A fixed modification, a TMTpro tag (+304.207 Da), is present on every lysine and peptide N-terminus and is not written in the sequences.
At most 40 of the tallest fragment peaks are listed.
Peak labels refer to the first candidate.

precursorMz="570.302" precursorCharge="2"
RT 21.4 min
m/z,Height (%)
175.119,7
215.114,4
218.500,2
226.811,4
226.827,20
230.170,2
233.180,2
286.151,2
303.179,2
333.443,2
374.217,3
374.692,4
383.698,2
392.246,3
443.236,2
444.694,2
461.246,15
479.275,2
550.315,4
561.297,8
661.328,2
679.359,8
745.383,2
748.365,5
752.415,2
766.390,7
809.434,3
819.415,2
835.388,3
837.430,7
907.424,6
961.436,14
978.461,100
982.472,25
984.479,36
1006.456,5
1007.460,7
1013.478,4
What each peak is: 175.119 y1, 215.114 y2-NH3, 286.151 y3-NH3, 303.179 y3, 374.217 y4, 392.246 b1, 443.236 y5-H2O, 461.246 y5, 479.275 b2, 550.315 b3, 561.297 parent-H2O^2, 661.328 y7, 679.359 b4, 748.365 y8, 766.390 b5, 809.434 a6, 819.415 b6-H2O, 837.430 b6
Putative peptide: SSAESAAGR (99%)
Share of listed intensity explained: 26% | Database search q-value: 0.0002 | Protein: Uncharacterized protein (Bd0524, Q6MQE6) | Protein positions: 189-197 | Species: Bdellovibrio bacteriovorus | Residues whose order the peaks leave open: A7-G8

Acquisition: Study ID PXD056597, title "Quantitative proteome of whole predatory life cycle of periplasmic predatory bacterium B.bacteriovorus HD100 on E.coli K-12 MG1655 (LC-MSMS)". The sample derives from Bdellovibrio bacteriovorus HD100. The sample: strain: HD100 and K-12 MG1655; material: cell pellet; genotype: wild type; medium: Ca/HEPES buffer. Protease used: trypsin. Note that the instrument was Orbitrap Fusion Lumos.